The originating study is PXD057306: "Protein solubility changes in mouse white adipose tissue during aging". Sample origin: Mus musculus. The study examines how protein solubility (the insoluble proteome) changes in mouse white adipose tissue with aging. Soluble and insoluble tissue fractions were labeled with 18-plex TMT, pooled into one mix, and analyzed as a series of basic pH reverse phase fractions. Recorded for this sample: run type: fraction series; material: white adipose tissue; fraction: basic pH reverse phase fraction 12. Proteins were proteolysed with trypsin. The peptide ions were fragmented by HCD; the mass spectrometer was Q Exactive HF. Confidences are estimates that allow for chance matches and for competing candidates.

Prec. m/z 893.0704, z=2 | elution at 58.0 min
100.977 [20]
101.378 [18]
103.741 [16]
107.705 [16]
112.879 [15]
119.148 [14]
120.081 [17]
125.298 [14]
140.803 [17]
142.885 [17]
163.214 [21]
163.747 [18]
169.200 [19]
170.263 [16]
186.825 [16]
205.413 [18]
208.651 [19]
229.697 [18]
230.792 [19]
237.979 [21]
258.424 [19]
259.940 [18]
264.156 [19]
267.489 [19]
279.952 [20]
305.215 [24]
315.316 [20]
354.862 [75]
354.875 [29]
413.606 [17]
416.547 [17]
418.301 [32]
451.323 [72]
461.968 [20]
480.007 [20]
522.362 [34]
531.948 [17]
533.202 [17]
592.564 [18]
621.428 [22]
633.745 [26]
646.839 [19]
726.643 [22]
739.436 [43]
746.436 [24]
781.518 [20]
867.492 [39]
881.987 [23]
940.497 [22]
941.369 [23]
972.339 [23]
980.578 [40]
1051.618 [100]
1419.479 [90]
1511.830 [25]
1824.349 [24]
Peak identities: {"y1": 451.323, "y2": 522.362, "y3": 621.428, "b1": 418.301, "b4": 739.436, "b5": 867.492, "b6": 980.578, "b7": 1051.618, "tag ion": 305.215}
Proposed sequence: [TMTpro]-IGTYQLAIVAK[TMTpro] (prob. 99%)
PTMs: a TMTpro tag on the N-terminus and a TMTpro tag on K11; Elemental formula: C71[13C]14H143N15[15N]4O21; Theoretical neutral mass: 1784.1057 Da; Intensity explained: 28%; Backbone bonds with an ion: 8 of 10; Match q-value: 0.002; Order not shown by the fragments: G2-Y4